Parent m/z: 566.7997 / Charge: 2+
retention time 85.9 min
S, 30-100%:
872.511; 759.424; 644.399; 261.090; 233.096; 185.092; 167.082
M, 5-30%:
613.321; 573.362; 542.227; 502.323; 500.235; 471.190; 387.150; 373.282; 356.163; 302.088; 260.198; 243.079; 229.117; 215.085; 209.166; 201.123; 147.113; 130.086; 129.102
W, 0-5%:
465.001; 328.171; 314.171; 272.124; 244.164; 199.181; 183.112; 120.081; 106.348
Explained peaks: y1 147.113 | y2 260.198 | y3 373.282 | y4 502.323 | y5 573.362 | y6 644.399 | y7 759.424 | y8 872.511 | b2 261.090 | y1-H2O 129.102 | y1-NH3 130.086 | b2-H2O 243.079 | b3-H2O 356.163 | b4-H2O 471.190 | b5-H2O 542.227 | a2 233.096 | int. ID-CO 201.123 | int. ID 229.117 | int. AAE 272.124 | int. AEI 314.171 | int. DAAE 387.150
Likeliest peptide: EMIDAAEILK
Posterior probability: 0.99
Matched intensity: 74%; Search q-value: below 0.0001; Protein: Glycine--tRNA ligase beta subunit (glyS, A0A3S6QPF7); Position in protein: 564-573; Precursor neutral mass: 1131.585 Da; Stretches of unproven order: E1-M2

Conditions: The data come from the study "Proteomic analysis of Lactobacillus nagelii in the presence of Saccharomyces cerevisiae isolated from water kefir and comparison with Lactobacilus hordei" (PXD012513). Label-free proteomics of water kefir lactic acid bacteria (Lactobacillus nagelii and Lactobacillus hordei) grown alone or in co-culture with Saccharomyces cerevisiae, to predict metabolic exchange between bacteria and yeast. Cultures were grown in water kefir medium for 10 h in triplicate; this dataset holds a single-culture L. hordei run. Conditions of this sample: organism: Liquorilactobacillus hordei; strain: TMW 1.1822; material: whole culture cells; treatment: none (single culture); time: 10 hour; medium: water kefir medium. Digestion enzyme: trypsin. Mass spectrometer Q Exactive HF, fragmentation HCD.